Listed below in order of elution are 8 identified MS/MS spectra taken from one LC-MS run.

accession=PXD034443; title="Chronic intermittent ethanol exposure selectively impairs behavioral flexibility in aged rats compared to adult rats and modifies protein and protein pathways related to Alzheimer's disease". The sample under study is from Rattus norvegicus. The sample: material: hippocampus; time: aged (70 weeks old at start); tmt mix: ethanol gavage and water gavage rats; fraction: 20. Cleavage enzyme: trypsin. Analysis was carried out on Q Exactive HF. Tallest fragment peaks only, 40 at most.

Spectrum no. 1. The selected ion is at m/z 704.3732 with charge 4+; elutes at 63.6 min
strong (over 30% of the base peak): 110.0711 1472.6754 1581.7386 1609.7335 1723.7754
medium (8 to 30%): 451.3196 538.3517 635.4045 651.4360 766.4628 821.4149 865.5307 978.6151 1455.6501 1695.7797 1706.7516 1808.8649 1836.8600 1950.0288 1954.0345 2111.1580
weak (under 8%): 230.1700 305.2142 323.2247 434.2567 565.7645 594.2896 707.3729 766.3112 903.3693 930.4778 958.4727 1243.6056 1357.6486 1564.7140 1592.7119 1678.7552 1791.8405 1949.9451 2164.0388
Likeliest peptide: [TMTpro]-EC[Carbamidomethyl]INHGDLNDHNILVDLSK[TMTpro]
Estimated probability: 0.99
Could also be: none found
Modifications: a TMTpro tag on the N-terminus, carbamidomethylation on C2 and a TMTpro tag on K19; Calculated mass: 2813.4627 Da; Precursor neutral mass: 2813.464 Da; Order taken from the database: G6-D7
Explained peaks: 110.0711 -> Imm-H; 305.2142 -> cleaved tag; 434.2567 -> b1; 451.3196 -> y1; 538.3517 -> y2; 565.7645 -> b7(2+); 594.2896 -> b2; 651.4360 -> y3; 707.3729 -> b3; 766.4628 -> y4; 821.4149 -> b4; 865.5307 -> y5; 930.4778 -> a5; 958.4727 -> b5; 978.6151 -> y6; 1243.6056 -> b8; 1357.6486 -> b9; 1455.6501 -> b10-NH3; 1472.6754 -> b10; 1581.7386 -> a11; 1592.7119 -> b11-NH3; 1609.7335 -> b11; 1695.7797 -> a12; 1706.7516 -> b12-NH3; 1723.7754 -> b12; 1808.8649 -> a13; 1836.8600 -> b13; 1949.9451 -> b14; 2164.0388 -> b16

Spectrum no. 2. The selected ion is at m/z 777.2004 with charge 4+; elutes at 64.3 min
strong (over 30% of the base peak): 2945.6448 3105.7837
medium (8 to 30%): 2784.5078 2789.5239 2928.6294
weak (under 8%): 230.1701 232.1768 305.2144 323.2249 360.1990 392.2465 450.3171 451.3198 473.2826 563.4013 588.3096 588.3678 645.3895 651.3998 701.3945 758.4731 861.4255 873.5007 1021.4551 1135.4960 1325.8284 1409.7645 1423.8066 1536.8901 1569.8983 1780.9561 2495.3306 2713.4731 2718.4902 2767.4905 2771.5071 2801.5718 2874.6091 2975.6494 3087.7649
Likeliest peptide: [TMTpro]-TAAENAEK[TMTpro]IEDELK[TMTpro]AEK[TMTpro]
Estimated probability: 0.90
Could also be: none found
Modifications: a TMTpro tag on the N-terminus, a TMTpro tag on K8, a TMTpro tag on K14 and a TMTpro tag on K17; Calculated mass: 3104.7711 Da; Source protein: Leucine-rich repeat flightless-interacting protein 2 (Lrrfip2, Q4V7E8); Organism: Rattus norvegicus; Precursor neutral mass: 3104.772 Da; Order taken from the database: T1-K8, E10-D11, E12-K14, A15-E16
Explained peaks: 305.2144 -> cleaved tag; 451.3198 -> y1; 651.3998 -> y3; 1325.8284 -> y6; 1423.8066 -> b8; 1536.8901 -> b9; 1569.8983 -> y8; 1780.9561 -> b11; 3105.7837 -> prec

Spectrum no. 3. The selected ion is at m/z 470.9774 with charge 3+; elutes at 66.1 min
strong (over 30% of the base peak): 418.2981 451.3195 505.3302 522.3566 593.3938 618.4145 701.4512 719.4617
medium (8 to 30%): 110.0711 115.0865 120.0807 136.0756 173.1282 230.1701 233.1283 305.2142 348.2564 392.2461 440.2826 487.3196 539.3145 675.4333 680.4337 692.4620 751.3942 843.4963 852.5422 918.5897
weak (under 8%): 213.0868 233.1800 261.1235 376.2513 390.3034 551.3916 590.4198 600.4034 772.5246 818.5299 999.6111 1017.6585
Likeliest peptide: [TMTpro]-ISLTVAAK[TMTpro]
Estimated probability: 0.99
Could also be: none found
Modifications: a TMTpro tag on the N-terminus and a TMTpro tag on K8; Calculated mass: 1409.9103 Da; Precursor neutral mass: 1409.910 Da; Order taken from the database: none
Explained peaks: 305.2142 -> cleaved tag; 390.3034 -> a1; 418.2981 -> b1; 451.3195 -> y1; 487.3196 -> b2-H2O; 505.3302 -> b2; 522.3566 -> y2; 590.4198 -> a3; 593.3938 -> y3; 600.4034 -> b3-H2O; 618.4145 -> b3; 675.4333 -> y4-NH3; 692.4620 -> y4; 701.4512 -> b4-H2O; 719.4617 -> b4; 818.5299 -> b5

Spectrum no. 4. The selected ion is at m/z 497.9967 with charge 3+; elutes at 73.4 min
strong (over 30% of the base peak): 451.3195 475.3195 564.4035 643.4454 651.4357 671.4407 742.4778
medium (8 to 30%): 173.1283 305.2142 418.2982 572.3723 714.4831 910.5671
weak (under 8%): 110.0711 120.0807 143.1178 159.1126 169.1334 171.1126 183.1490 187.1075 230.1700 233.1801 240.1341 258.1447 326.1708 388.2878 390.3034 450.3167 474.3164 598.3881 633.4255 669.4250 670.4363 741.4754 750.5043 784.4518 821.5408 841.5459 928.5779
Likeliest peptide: [TMTpro]-LGPVAVSIK[TMTpro]
Estimated probability: 0.99
Could also be: none found
Modifications: a TMTpro tag on the N-terminus and a TMTpro tag on K9; Calculated mass: 1490.9681 Da; Source protein: Signal-induced proliferation-associated 1 like 3 (Sipa1l3, F1LYG2); Organism: Rattus norvegicus; Precursor neutral mass: 1490.968 Da; Order taken from the database: none
Explained peaks: 143.1178 -> internal-VA-CO; 159.1126 -> internal-VS-CO; 171.1126 -> internal-VA; 187.1075 -> internal-VS; 240.1341 -> internal-AVS-H2O; 258.1447 -> internal-AVS; 305.2142 -> cleaved tag; 390.3034 -> a1; 418.2982 -> b1; 451.3195 -> y1; 475.3195 -> b2; 564.4035 -> y2; 572.3723 -> b3; 633.4255 -> y3-H2O; 643.4454 -> a4; 651.4357 -> y3; 671.4407 -> b4; 714.4831 -> a5; 742.4778 -> b5; 750.5043 -> y4; 821.5408 -> y5; 841.5459 -> b6; 910.5671 -> b7-H2O; 928.5779 -> b7

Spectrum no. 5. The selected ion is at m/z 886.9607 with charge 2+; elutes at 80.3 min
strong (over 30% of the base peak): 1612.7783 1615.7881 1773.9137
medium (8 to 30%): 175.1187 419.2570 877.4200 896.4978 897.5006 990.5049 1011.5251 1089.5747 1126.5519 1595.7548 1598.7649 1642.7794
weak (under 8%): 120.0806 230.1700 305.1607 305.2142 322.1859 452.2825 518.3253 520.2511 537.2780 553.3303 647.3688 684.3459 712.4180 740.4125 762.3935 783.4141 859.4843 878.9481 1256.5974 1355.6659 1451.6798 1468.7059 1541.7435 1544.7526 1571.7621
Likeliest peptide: [TMTpro]-NVEDDIVFNTFR
Estimated probability: 0.99
Could also be: none found
Modifications: a TMTpro tag on the N-terminus; Calculated mass: 1771.9066 Da; Source protein: Pro-MCH (Pmch, P14200); Organism: Rattus norvegicus; Precursor neutral mass: 1771.907 Da; Order taken from the database: N9-T10
Explained peaks: 120.0806 -> Imm-F; 175.1187 -> y1; 305.1607 -> y2-NH3; 305.2142 -> cleaved tag; 322.1859 -> y2; 419.2570 -> b1; 518.3253 -> b2; 520.2511 -> y4-NH3; 537.2780 -> y4; 647.3688 -> b3; 684.3459 -> y5; 762.3935 -> b4; 783.4141 -> y6; 877.4200 -> b5; 896.4978 -> y7; 990.5049 -> b6; 1011.5251 -> y8; 1089.5747 -> b7; 1126.5519 -> y9

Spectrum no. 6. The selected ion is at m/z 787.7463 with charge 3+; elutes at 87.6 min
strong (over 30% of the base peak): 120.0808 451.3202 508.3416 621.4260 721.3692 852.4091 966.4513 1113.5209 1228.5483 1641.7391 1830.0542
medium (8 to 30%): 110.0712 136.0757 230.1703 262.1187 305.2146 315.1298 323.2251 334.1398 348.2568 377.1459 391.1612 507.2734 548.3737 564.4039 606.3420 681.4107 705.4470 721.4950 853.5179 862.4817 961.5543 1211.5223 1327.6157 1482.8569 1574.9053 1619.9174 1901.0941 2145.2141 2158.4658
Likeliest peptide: [TMTpro]-SDVDMNFDVENAVLGK[TMTpro]
Estimated probability: 0.99
Could also be: none found
Modifications: a TMTpro tag on the N-terminus and a TMTpro tag on K16; Calculated mass: 2360.2179 Da; Source protein: Coagulation factor XIII A chain (F13a1, O08619); Organism: Rattus norvegicus; Precursor neutral mass: 2360.217 Da; Order taken from the database: S1-D2, E10-A12
Explained peaks: 120.0808 -> Imm-F; 262.1187 -> internal-NF; 305.2146 -> cleaved tag; 315.1298 -> internal-ENA; 377.1459 -> internal-NFD; 451.3202 -> y1; 507.2734 -> b2; 508.3416 -> y2; 606.3420 -> b3; 621.4260 -> y3; 721.3692 -> b4; 852.4091 -> b5; 966.4513 -> b6; 1113.5209 -> b7; 1211.5223 -> b8-NH3; 1228.5483 -> b8; 1327.6157 -> b9; 1641.7391 -> b12

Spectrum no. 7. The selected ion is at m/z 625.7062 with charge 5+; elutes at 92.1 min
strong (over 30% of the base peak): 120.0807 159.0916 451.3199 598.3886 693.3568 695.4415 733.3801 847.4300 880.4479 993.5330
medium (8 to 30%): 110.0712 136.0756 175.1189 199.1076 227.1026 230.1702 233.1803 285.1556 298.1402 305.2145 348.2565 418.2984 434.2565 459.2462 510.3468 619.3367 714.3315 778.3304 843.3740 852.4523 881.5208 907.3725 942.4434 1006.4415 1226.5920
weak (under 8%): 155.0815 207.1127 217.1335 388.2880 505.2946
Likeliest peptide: [TMTpro]-IC[Carbamidomethyl]DPGLTSFEPEALGNLVEGM[Oxidation]DFHR
Estimated probability: 0.90
Could also be: none found
Modifications: a TMTpro tag on the N-terminus, carbamidomethylation on C2 and oxidation on M21; Calculated mass: 3123.4966 Da; Source protein: Calcium/calmodulin-dependent protein kinase type II subunit beta (Camk2b, P08413); Organism: Rattus norvegicus; Precursor neutral mass: 3123.495 Da; Order taken from the database: C2-D3, P4-G5, L6-L17, G20-D22, F23-H24
Explained peaks: 110.0712 -> Imm-H; 120.0807 -> Imm-F; 175.1189 -> y1; 285.1556 -> internal-LGN; 298.1402 -> internal-PEA; 305.2145 -> cleaved tag; 418.2984 -> b1; 459.2462 -> y3; 693.3568 -> b3; 714.3315 -> y6-CH4SO; 778.3304 -> y6; 843.3740 -> y7-CH4SO; 847.4300 -> b5; 907.3725 -> y7; 942.4434 -> y8-CH4SO; 1006.4415 -> y8; 1226.5920 -> y11-CH4SO

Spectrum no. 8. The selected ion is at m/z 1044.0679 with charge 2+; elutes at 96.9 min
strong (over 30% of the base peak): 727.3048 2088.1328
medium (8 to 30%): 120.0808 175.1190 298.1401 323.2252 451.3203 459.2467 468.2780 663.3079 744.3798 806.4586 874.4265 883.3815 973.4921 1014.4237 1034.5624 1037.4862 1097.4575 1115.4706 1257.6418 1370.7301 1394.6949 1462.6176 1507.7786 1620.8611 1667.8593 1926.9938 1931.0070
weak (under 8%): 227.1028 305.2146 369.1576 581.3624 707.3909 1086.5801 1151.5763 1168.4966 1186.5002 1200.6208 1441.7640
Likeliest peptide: [TMTpro]-YLLQNTALEVFMANR
Estimated probability: 0.90
Could also be: none found
Modifications: a TMTpro tag on the N-terminus; Calculated mass: 2086.1206 Da; Source protein: Neurobeachin (Nbea, A0A8I6AP41); Organism: Rattus norvegicus; Precursor neutral mass: 2086.121 Da; Order taken from the database: L3-N5, T6-N14
Explained peaks: 120.0808 -> Imm-F; 175.1190 -> y1; 305.2146 -> cleaved tag; 468.2780 -> b1; 581.3624 -> b2; 1151.5763 -> y10